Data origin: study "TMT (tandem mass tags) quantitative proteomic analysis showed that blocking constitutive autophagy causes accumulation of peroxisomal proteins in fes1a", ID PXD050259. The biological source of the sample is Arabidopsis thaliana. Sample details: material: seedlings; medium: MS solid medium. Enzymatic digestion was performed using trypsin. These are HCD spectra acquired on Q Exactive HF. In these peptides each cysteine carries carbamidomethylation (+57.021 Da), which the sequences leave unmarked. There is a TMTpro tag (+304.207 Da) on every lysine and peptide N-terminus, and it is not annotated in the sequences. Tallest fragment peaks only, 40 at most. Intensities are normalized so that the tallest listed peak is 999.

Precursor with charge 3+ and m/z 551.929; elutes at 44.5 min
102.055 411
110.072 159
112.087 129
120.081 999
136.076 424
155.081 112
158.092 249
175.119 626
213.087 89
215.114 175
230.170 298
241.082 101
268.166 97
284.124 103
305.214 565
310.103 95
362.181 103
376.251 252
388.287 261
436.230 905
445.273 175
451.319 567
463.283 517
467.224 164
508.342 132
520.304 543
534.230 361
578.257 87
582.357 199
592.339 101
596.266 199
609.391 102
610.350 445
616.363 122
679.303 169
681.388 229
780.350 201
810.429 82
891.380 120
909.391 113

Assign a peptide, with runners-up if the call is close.
ASFAETM[+15.9949]EYER (prob. 0.99)

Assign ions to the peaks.
102.06 -> immonium E | 112.09 -> immonium R-NH3 | 120.08 -> immonium F | 136.08 -> immonium Y | 158.09 -> y1-NH3 | 175.12 -> y1 | 305.21 -> whole tag | 376.25 -> b1 | 445.27 -> b2-H2O | 463.28 -> b2 | 467.22 -> y3 | 578.26 -> y4-H2O | 582.36 -> a3 | 592.34 -> b3-H2O | 596.27 -> y4 | 610.35 -> b3 | 679.30 -> y5-CH4SO | 681.39 -> b4 | 780.35 -> y6-CH4SO | 810.43 -> b5 | 909.39 -> y7-CH4SO

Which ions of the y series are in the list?
y1, y3 and y4.

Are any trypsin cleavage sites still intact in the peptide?
Missed cleavages: none.

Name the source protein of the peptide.
Protein CROWDED NUCLEI 1 (CRWN1, F4HRT5), residues 583 to 593; number of other genes with the same peptide: 2.